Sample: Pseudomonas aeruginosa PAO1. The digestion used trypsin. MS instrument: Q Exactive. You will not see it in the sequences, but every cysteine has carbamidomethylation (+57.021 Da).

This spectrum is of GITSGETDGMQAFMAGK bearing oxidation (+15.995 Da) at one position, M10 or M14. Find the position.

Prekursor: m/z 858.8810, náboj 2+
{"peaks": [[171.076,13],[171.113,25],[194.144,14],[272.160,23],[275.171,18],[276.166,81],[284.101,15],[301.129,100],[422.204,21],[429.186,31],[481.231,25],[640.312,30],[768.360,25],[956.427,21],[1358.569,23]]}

y_4+ at 422.204, y_6+ at 640.312 and y_7+ at 768.360: consistent with M14, not with M10. With the modification at M14, the peptide reads GITSGETDGMQAFM[Oxidation]AGK.

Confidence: 95%
Fragment matches: 275.171 is y_3+, 422.204 is y_4+, 640.312 is y_6+, 768.360 is y_7+, 956.427 is y_9+, 1358.569 is y_13+, 171.113 is b_2+, 272.160 is b_3+